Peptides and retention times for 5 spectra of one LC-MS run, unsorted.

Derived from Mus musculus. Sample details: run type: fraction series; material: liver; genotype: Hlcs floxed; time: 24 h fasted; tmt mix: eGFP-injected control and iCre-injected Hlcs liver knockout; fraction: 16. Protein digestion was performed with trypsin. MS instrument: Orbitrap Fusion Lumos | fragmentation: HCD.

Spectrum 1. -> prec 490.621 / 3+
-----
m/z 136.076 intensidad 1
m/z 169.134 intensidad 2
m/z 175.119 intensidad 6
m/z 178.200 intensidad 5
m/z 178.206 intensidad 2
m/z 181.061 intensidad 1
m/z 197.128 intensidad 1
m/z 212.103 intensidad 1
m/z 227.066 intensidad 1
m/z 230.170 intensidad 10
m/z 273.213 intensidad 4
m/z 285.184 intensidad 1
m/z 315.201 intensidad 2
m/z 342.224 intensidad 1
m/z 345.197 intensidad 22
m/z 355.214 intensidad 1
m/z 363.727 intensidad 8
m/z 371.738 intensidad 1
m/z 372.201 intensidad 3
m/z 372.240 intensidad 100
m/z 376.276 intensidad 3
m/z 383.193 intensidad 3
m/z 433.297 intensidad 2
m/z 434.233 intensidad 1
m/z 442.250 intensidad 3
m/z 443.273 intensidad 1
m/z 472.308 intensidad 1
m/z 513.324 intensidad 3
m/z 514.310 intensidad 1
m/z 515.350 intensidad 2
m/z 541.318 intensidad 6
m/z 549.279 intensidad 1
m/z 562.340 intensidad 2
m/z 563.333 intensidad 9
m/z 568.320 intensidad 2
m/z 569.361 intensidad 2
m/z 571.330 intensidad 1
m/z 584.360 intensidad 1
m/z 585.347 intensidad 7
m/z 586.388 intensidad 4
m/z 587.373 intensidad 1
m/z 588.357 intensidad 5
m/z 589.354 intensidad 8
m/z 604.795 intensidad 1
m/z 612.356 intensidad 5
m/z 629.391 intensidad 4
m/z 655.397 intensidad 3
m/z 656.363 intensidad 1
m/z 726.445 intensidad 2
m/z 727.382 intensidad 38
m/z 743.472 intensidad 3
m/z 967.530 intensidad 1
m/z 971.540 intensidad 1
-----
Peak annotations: y1 +R at 175.119, y4 +PNK[+229.1629] at 743.472, y4++ at 372.240, y8++ at 563.333, b1 +[+229.1629]-D at 345.197, b2 +P at 442.250, b3 +V at 541.318, b4 +A at 612.356, b5 +D at 727.382, y2-NH3 at 515.350, y3-NH3 at 629.391, y3-NH3++ at 315.201, y4-NH3 at 726.445, y4-NH3++ at 363.727, a3 at 513.324, a4 at 584.360, int PV-CO at 169.134, int PV at 197.128, int PN at 212.103, int PVAD at 383.193, int NK[+229.1629] at 472.308, int PNK[+229.1629] at 569.361, intact tag at 230.170
Call: [+229.1629]-DPVADPNK[+229.1629]R (0.99)
Eluted at 26.7 min

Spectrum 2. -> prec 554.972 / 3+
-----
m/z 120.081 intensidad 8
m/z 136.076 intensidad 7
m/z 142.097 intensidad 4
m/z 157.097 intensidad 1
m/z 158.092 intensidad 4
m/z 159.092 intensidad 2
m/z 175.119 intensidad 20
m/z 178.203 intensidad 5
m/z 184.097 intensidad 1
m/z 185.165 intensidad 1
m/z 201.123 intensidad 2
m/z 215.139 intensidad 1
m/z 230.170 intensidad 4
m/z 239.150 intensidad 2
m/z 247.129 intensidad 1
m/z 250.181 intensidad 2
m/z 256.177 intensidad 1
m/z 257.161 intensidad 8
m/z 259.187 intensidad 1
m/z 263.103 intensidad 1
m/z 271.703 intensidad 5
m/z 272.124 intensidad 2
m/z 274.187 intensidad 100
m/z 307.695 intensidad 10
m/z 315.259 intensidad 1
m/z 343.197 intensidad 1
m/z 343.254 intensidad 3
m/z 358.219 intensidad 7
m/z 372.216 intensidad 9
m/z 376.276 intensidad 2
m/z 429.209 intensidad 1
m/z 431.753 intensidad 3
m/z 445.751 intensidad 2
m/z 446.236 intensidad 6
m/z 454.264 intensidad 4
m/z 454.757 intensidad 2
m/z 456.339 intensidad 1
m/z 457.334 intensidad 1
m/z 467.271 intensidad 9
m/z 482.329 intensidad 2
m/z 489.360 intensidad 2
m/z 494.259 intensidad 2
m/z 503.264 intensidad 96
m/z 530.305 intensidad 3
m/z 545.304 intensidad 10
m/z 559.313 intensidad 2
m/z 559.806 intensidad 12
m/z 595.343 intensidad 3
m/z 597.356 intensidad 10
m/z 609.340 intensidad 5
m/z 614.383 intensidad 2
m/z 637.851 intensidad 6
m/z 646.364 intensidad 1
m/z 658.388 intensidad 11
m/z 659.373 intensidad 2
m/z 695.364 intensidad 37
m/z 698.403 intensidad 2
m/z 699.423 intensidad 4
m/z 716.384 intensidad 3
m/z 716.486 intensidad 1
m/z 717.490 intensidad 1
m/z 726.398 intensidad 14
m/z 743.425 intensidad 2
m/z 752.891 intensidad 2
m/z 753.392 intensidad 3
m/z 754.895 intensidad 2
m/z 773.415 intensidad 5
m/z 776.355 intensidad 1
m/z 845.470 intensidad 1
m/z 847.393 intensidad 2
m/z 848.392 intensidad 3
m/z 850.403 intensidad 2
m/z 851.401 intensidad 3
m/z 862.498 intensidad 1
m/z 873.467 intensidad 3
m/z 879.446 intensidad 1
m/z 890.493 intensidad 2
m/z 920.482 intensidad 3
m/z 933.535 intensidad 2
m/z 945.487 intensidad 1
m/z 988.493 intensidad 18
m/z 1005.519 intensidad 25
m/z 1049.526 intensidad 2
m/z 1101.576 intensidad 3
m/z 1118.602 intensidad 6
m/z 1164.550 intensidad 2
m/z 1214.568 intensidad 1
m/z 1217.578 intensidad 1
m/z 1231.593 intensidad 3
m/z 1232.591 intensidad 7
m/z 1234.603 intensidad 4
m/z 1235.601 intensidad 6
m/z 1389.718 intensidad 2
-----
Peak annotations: y1 +R at 175.119, y2 +V at 274.187, y4 +GD at 446.236, y5 +V at 545.304, y6 +I at 658.388, y7 +D at 773.415, y8 +F at 920.482, y9 +E at 1049.526, y10 +D at 1164.550, b1 +[+229.1629]-L at 343.254, b2++ +R at 250.181, b3 +D at 614.383, b3++ at 307.695, b4 +E at 743.425, b4++ at 372.216, b5 +F at 890.493, b5++ at 445.751, b6 +D at 1005.519, b6++ at 503.264, b7 +I at 1118.602, b7++ at 559.806, b8++ +V at 609.340, b9++ +G at 637.851, b10 +D at 1389.718, b10++ at 695.364, y1-NH3 at 158.092, y2-H2O at 256.177, y2-NH3 at 257.161, y4-NH3 at 429.209, b2-NH3 at 482.329, b3-NH3 at 597.356, b4-NH3 at 726.398, b5-NH3 at 873.467, b6-NH3 at 988.493, b6-H2O++ at 494.259, b7-NH3 at 1101.576, a1 at 315.259, a5 at 862.498, int VG at 157.097, int FD at 263.103, int VGD at 272.124, imm(F) at 120.081, intact tag at 230.170
Call: [+229.1629]-LRDEFDIVGDVR (0.99)
Eluted at 60.6 min

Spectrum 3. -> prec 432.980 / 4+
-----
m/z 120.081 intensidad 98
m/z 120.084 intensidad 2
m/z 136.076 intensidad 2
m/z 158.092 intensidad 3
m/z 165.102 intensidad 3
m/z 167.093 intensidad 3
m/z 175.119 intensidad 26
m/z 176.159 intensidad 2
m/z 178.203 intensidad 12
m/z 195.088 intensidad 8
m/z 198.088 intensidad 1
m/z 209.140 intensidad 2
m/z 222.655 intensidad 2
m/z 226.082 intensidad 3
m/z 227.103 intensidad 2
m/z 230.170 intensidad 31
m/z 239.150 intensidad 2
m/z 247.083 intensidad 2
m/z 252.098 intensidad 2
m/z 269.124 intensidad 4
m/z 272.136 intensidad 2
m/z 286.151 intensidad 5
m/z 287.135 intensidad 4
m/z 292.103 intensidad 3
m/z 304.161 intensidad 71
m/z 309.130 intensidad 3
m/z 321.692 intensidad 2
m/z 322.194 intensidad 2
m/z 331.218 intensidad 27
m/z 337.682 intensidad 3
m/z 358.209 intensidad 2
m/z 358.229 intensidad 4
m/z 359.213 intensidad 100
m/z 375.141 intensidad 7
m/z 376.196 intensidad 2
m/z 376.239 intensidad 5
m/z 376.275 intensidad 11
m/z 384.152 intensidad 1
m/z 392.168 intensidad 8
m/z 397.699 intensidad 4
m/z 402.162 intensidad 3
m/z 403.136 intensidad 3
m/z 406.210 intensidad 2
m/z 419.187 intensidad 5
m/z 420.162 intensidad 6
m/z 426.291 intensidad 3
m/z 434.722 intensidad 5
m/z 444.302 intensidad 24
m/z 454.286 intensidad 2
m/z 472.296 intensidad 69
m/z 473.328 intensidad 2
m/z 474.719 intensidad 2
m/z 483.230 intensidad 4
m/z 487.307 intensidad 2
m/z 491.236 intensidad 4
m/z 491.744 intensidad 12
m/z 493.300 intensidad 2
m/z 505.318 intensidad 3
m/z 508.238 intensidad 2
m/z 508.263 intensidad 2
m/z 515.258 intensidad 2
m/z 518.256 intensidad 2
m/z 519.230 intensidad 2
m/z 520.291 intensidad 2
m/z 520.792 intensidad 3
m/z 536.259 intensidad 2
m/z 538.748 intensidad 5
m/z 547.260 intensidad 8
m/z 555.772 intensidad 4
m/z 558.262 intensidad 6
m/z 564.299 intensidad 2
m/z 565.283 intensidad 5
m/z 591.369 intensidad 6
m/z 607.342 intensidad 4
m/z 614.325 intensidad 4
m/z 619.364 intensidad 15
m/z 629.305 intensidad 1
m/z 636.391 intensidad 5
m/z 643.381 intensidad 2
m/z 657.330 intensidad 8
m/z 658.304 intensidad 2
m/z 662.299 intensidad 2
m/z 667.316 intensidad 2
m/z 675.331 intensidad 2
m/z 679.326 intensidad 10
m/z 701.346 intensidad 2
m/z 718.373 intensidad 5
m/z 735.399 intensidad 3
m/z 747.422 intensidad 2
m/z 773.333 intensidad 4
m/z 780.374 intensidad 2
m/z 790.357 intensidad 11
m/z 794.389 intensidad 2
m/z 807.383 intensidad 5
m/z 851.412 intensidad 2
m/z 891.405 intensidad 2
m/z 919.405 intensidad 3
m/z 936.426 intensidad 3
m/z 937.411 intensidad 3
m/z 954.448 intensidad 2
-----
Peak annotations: y1 +R at 175.119, y2 +E at 304.161, y3 +D at 419.187, y5++ +VR at 337.682, y6++ +H at 406.210, y7++ +G at 434.722, y8++ +N at 491.744, y9++ +Q at 555.772, y10++ +F at 629.305, b1 +[+229.1629]-E at 359.213, b2 +I at 472.296, b3 +F at 619.364, b4 +Q at 747.422, y1-NH3 at 158.092, y2-H2O at 286.151, y2-NH3 at 287.135, y3-NH3 at 402.162, y4-NH3 at 558.262, y5-NH3 at 657.330, y6-NH3 at 794.389, y6-NH3++ at 397.699, y7-NH3 at 851.412, y8-NH3++ at 483.230, y9-NH3++ at 547.260, b2-H2O at 454.286, a1 at 331.218, a2 at 444.302, a3 at 591.369, int GH-CO at 167.093, int GH at 195.088, int RD at 272.136, int NGH at 309.130, int HVRD at 508.263, imm(F) at 120.081, intact tag at 230.170
Call: [+229.1629]-EIFQNGHVRDER (0.99)
Eluted at 31.8 min

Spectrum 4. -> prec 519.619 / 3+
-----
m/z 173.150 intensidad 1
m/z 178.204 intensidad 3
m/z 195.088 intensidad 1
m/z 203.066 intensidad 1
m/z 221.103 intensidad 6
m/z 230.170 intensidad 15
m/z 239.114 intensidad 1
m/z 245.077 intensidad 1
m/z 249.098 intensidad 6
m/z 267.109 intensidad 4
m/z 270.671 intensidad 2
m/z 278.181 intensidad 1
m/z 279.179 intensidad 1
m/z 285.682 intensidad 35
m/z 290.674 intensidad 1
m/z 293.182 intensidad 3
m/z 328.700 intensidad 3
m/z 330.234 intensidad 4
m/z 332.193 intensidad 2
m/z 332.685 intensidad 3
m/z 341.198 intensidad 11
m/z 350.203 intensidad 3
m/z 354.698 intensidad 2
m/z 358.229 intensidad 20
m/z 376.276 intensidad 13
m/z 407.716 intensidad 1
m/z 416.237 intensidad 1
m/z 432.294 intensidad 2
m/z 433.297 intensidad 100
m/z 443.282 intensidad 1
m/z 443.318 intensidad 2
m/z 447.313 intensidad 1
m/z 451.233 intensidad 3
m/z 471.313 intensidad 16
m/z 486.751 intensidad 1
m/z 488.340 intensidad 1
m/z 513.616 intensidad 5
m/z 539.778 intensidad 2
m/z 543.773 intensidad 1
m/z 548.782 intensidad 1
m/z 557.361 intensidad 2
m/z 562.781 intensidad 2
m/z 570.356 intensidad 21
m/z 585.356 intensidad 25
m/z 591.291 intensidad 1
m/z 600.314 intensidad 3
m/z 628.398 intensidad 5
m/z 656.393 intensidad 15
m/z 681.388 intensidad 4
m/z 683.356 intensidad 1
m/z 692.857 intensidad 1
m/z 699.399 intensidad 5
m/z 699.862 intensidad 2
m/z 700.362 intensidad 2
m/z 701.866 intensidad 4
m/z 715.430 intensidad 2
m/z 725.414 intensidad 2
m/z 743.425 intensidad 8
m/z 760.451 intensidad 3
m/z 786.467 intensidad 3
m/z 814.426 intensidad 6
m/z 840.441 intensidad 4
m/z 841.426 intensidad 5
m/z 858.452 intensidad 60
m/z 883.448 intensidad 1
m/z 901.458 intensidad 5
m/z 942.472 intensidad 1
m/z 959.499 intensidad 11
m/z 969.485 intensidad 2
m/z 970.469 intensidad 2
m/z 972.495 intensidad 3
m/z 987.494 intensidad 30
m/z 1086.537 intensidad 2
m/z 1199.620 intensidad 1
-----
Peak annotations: y1 +K[+229.1629] at 376.276, y2 +G at 433.297, y3 +H at 570.356, y3++ at 285.682, y4 +E at 699.399, y4++ at 350.203, y5 +D at 814.426, y5++ at 407.716, y6 +S at 901.458, y6++ at 451.233, y7 +A at 972.495, y7++ at 486.751, y8 +N at 1086.537, y8++ at 543.773, y9 +L at 1199.620, y9++ at 600.314, b1 +[+229.1629]-Q at 358.229, b2 +L at 471.313, b3 +N at 585.356, b4 +A at 656.393, b5 +S at 743.425, b6 +D at 858.452, b7 +E at 987.494, b8++ +H at 562.781, b9++ +G at 591.291, y4-H2O at 681.388, y4-H2O++ at 341.198, y6-H2O at 883.448, b5-H2O at 725.414, b6-H2O at 840.441, b6-NH3 at 841.426, b7-H2O at 969.485, b7-NH3 at 970.469, a1 at 330.234, a2 at 443.318, a3 at 557.361, a4 at 628.398, a5 at 715.430, a7 at 959.499, prec-H2O+++ at 513.616, int HG at 195.088, int SD at 203.066, int EH-CO at 239.114, int DE at 245.077, int EH-H2O at 249.098, int EH at 267.109, intact tag at 230.170
Call: [+229.1629]-QLNASDEHGK[+229.1629] (0.99)
Eluted at 24.9 min

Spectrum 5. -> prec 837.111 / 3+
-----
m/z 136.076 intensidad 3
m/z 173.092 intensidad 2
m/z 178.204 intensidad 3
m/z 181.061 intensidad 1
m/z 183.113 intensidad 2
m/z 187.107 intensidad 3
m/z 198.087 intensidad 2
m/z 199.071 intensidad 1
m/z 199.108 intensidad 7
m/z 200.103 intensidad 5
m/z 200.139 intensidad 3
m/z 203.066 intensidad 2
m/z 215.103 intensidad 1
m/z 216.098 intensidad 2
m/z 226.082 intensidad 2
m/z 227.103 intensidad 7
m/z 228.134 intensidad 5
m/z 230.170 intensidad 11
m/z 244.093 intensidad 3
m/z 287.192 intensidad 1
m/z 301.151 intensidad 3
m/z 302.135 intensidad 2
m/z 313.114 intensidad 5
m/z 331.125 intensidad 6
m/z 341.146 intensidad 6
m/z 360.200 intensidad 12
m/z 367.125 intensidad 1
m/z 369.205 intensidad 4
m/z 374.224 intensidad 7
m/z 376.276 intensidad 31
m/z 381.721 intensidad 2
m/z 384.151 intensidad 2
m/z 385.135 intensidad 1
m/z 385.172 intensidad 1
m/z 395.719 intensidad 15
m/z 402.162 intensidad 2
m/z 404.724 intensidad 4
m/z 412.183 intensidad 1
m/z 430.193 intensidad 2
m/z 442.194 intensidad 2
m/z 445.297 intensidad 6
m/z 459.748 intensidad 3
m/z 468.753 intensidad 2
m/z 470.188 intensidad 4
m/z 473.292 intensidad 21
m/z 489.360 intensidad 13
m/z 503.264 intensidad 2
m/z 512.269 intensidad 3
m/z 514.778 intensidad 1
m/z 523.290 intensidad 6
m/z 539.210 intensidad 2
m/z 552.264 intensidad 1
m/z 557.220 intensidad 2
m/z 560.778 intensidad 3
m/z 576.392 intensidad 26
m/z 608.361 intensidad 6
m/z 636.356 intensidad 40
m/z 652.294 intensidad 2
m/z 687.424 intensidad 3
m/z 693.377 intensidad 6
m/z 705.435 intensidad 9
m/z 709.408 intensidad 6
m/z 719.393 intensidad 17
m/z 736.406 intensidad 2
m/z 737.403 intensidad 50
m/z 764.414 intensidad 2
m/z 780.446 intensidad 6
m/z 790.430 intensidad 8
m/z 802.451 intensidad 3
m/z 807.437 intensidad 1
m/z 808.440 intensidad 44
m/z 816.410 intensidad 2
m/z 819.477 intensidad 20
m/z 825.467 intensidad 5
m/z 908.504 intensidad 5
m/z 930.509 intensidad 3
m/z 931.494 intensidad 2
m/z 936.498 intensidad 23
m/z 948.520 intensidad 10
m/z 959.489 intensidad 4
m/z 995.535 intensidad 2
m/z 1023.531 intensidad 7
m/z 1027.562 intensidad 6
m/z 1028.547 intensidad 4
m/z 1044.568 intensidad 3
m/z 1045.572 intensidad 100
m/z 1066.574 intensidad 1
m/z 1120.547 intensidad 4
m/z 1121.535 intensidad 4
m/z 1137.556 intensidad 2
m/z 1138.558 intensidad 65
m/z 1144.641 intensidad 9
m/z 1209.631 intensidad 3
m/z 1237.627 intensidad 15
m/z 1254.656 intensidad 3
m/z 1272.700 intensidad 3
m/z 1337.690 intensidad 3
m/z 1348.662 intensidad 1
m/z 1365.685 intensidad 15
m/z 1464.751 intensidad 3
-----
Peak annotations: y1 +K[+229.1629] at 376.276, y2 +I at 489.360, y3 +S at 576.392, y4 +E at 705.435, y5 +N at 819.477, y6 +E at 948.520, y7 +P at 1045.572, y7++ at 523.290, y8 +V at 1144.641, y9 +Q at 1272.700, b1 +[+229.1629]-G at 287.192, b2 +S at 374.224, b3 +V at 473.292, b4 +Y at 636.356, b5 +T at 737.403, b6 +A at 808.440, b7 +Q at 936.498, b8 +S at 1023.531, b9 +D at 1138.558, b10 +V at 1237.627, b11 +Q at 1365.685, b12 +V at 1464.751, y4-H2O at 687.424, y5-NH3 at 802.451, y6-H2O at 930.509, y6-NH3 at 931.494, y7-H2O at 1027.562, y7-NH3 at 1028.547, y7-NH3++ at 514.778, b5-H2O at 719.393, b6-H2O at 790.430, b9-H2O at 1120.547, b9-NH3 at 1121.535, b11-NH3 at 1348.662, a3 at 445.297, a4 at 608.361, a5 at 709.408, a6 at 780.446, a7 at 908.504, a8 at 995.535, a10 at 1209.631, a11 at 1337.690, int TA at 173.092, int SV at 187.107, int QS-H2O at 198.087, int PE-CO at 199.108, int AQ at 200.103, int VQ-CO at 200.139, int SD at 203.066, int DV at 215.103, int QS at 216.098, int EN-H2O at 226.082, int PE at 227.103, int VQ at 228.134, int EN at 244.093, int TAQ at 301.151, int SDV at 302.135, int QSD-H2O at 313.114, int QSD at 331.125, int PEN at 341.146, int AQSD at 402.162, int QSDV at 430.193, int PENE at 470.188, int PENES at 557.220, imm(Y) at 136.076, intact tag at 230.170
Call: [+229.1629]-GSVYTAQSDVQVPENESIK[+229.1629] (0.99)
Eluted at 53.3 min